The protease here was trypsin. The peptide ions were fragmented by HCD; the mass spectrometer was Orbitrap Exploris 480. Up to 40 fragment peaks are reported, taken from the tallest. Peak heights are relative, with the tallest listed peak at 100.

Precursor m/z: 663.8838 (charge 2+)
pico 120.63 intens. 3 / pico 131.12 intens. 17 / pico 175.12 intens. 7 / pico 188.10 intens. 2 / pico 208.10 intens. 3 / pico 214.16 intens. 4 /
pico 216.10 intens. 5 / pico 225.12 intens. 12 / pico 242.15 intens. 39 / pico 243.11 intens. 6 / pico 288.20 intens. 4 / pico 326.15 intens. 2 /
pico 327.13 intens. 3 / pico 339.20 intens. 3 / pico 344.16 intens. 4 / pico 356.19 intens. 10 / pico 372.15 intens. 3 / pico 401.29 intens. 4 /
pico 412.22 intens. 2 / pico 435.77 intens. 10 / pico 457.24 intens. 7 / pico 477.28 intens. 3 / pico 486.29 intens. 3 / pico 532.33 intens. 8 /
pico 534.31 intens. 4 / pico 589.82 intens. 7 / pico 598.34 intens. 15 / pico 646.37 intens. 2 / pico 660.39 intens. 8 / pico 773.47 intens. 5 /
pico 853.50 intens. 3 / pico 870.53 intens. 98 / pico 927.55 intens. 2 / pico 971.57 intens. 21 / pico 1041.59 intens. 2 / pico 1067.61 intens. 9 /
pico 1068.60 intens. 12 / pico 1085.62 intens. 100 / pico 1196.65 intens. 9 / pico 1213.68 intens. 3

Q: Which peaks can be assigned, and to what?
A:
175.12: y1
188.10: internal-NT-CO
214.16: a2
216.10: internal-NT
225.12: b2-NH3
242.15: b2
243.11: internal-QN
288.20: y2
326.15: internal-QNT-H2O
339.20: internal-PLQ
344.16: internal-QNT
356.19: b3
401.29: y3
435.77: y7++
457.24: b4
477.28: y8-H2O++
486.29: y8++
532.33: y4
534.31: y9-H2O++
598.34: y10-H2O++
660.39: y5
773.47: y6
853.50: y7-NH3
870.53: y7
971.57: y8
1067.61: y9-H2O
1068.60: y9-NH3
1085.62: y9
1196.65: y10-NH3
1213.68: y10

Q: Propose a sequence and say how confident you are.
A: {"IQNTPLQMLLR": "confident"}

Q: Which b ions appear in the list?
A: b2, b3 and b4.

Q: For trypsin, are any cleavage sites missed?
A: Zero.

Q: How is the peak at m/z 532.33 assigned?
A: At m/z 532.33 the ion is y4, which denotes the last 4 residues (MLLR), charge 1+.

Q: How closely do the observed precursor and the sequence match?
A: Computed m/z 663.8817, giving +3.1 ppm error.